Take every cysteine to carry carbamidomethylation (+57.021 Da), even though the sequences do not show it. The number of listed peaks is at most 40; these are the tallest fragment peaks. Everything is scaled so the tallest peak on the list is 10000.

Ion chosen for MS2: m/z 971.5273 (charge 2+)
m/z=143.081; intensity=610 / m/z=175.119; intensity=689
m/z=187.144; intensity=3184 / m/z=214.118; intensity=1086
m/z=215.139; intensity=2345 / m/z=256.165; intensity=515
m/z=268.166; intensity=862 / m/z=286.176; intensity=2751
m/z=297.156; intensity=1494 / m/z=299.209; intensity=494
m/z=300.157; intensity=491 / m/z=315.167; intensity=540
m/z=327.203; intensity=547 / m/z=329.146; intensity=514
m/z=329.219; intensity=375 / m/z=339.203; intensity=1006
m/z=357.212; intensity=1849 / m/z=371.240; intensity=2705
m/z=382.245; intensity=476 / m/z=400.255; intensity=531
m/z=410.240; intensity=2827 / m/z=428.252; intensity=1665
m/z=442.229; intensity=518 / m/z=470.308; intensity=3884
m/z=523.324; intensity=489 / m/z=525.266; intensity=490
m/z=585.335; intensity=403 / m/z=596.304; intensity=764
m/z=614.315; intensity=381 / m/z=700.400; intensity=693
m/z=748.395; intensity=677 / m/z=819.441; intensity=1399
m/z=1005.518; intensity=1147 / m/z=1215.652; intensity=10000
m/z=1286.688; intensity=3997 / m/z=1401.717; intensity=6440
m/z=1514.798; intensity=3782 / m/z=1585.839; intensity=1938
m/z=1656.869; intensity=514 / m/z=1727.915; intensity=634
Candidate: TIAAAIDAPLWAYDVPVR
Match probability: 99%
Modified residues: none; Chemical formula: C91H140N22O25; Monoisotopic mass: 1941.0360 Da; Matched intensity: 90%; Cleavages seen: 14 of 17; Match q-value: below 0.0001; Stretches of unproven order: T1-I2, P9-L10, P16-V17
Ion assignments: 143.081 is int(AA), 175.119 is y1, 187.144 is a2, 214.118 is int(AAA), 215.139 is b2, 256.165 is int(IAA), 268.166 is b3-18, 286.176 is b3, 300.157 is int(AID), 327.203 is int(IAAA), 329.219 is a4, 339.203 is b4-18, 357.212 is b4, 371.240 is y3, 400.255 is a5, 410.240 is b5-18, 428.252 is b5, 470.308 is y4, 523.324 is b6-18, 585.335 is y5, 748.395 is y6, 819.441 is y7, 1005.518 is y8, 1215.652 is y10, 1286.688 is y11, 1401.717 is y12, 1514.798 is y13, 1585.839 is y14, 1656.869 is y15, 1727.915 is y16

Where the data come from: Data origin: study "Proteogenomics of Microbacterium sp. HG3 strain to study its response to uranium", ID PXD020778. The sample was sourced from Microbacterium sp. Conditions of this sample: strain: HG3. The proteins underwent trypsin digestion. Run on Q Exactive HF.